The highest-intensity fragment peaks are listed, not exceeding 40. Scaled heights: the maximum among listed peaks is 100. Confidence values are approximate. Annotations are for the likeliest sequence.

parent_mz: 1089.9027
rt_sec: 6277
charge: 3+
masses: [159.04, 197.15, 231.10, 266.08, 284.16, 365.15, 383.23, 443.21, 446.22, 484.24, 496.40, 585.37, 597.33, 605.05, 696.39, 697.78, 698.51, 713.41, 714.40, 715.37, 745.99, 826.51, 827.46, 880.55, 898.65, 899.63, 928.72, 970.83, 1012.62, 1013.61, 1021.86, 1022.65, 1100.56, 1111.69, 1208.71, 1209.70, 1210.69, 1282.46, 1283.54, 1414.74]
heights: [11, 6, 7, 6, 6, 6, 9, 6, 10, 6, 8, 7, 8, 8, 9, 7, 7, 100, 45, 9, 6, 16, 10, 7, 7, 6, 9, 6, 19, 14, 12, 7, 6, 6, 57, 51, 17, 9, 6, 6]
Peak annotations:
* 159.04 = immonium W
* 446.22 = y4
* 484.24 = b4
* 597.33 = b5
* 605.05 = y12 2+
* 696.39 = y7-NH3
* 713.41 = y7
* 714.40 = y7 isotope
* 826.51 = y8
* 827.46 = y8 isotope
* 880.55 = b8-H2O
* 898.65 = b8
* 1012.62 = y10
* 1013.61 = y10 isotope
* 1021.86 = b18-H2O 2+ or b18-NH3 2+
* 1100.56 = b10
* 1111.69 = y11
* 1208.71 = y12
* 1209.70 = y12 isotope
Putative peptide: AFHQLSTLSDSLLTEETWPVSVIPGLGNQK [good, 90%]
Formula: C147H231N37O47; Calculated mass: 3266.6823 Da; Share of listed intensity explained: 72%; Cleavages seen: 10 of 29; Order taken from the database: A1-Q4, S6-L8, S9-D10, S11-W18, S21-V22, P24-L26, G27-K30

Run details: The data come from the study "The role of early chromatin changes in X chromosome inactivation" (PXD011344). In terms of species, the sample is from Mus musculus. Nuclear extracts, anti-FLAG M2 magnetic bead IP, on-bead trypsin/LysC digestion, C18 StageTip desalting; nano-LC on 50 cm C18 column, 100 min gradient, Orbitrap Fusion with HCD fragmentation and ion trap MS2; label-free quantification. The sample: strain: TX1072 female embryonic stem cell line or derived clone; material: embryonic stem cell nuclear extract; extract: anti-FLAG immunoprecipitation, on-bead digest. Digested with trypsin. Acquisition details: instrument Orbitrap Fusion, fragmentation HCD. Low-resolution MS/MS; allow 0.5 m/z on fragment masses.